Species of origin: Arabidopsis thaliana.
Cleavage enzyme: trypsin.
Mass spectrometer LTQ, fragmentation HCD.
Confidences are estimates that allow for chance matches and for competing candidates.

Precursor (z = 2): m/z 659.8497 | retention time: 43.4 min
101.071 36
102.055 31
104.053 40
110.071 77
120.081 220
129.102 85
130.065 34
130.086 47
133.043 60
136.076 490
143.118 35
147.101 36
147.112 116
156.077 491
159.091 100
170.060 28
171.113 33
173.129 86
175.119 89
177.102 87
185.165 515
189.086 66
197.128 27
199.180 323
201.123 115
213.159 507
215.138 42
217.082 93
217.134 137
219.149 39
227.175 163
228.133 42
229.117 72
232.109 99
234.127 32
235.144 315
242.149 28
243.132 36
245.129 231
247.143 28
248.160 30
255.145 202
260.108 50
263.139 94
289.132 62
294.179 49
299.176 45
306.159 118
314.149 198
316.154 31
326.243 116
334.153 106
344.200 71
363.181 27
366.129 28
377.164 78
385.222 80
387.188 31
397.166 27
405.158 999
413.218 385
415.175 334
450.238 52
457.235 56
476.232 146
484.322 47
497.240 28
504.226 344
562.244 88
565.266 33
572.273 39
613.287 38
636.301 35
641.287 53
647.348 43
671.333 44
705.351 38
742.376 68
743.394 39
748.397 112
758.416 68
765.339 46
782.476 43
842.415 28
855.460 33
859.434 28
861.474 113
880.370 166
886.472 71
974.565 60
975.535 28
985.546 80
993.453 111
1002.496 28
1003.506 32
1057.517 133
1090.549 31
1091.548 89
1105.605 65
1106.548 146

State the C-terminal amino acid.
Lysine (K).

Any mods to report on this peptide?
No modifications to list.

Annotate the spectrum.
y1 +K 147.112; y2 +T 248.160; y4 +AM 450.238; y5 +D 565.266; y6 +A 636.301; y7 +E 765.339; y8 +D 880.370; y9 +L 993.453; b2 +LV 213.159; b3 +L 326.243; y1-H2O 129.102; y1-NH3 130.086; a2 185.165; E immonium 102.055; M immonium 104.053

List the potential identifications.
LVLLDEADAMTK, 99%
Further peaks fit a co-eluting peptide: VYSDLAVDYFK [z=2] - b2 263.139; y2 294.179; y4 572.273; y5 671.333; y6 742.376; y7 855.460; y9 1057.517